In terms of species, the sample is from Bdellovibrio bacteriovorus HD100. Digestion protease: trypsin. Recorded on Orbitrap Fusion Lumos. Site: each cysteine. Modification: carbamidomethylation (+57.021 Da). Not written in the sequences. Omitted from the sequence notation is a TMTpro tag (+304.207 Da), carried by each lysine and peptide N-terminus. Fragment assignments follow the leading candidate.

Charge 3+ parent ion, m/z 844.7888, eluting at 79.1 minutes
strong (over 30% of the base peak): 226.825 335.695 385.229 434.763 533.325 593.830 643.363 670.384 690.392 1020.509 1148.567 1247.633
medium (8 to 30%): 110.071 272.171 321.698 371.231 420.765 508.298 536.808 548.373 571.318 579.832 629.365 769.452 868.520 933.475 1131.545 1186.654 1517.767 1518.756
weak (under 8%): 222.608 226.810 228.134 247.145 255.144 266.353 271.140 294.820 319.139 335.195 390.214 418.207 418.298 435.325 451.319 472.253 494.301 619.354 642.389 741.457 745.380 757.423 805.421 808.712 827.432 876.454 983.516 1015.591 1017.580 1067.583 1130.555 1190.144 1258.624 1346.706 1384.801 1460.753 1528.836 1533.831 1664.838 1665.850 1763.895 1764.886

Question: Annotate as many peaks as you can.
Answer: 110.071: immonium H, 228.134: int VQ, 247.145: int VF, 255.144: y2-NH3, 271.140: int GNV, 272.171: y2, 319.139: int FGN, 335.695: b3^2, 385.229: b4^2, 418.207: int VFGN, 418.298: b1, 434.763: b5^2, 508.298: b6^2, 533.325: b2, 536.808: b7^2, 593.830: b8^2, 619.354: y5, 642.389: a3, 643.363: b9^2, 670.384: b3, 690.392: y6, 741.457: a4, 769.452: b4, 805.421: y7, 868.520: b5, 876.454: y8, 933.475: y9, 1015.591: b6, 1020.509: y10, 1130.555: y11-H2O, 1131.545: y11-NH3, 1148.567: y11, 1186.654: b8, 1247.633: y12, 1346.706: y13, 1384.801: b10, 1460.753: y14, 1517.767: y15, 1664.838: y16, 1665.850: y16 iso1, 1763.895: y17, 1764.886: y17 iso1

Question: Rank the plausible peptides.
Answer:
- IDHVVFGNVVQSGADAAYLPR [high, 99%]

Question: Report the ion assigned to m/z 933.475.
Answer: You are looking at y9 at m/z 933.475, which corresponds to the last 9 residues (GADAAYLPR), charge 1+.

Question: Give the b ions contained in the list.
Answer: b1, b2, b3, b4, b5, b6, b7, b8, b9 and b10.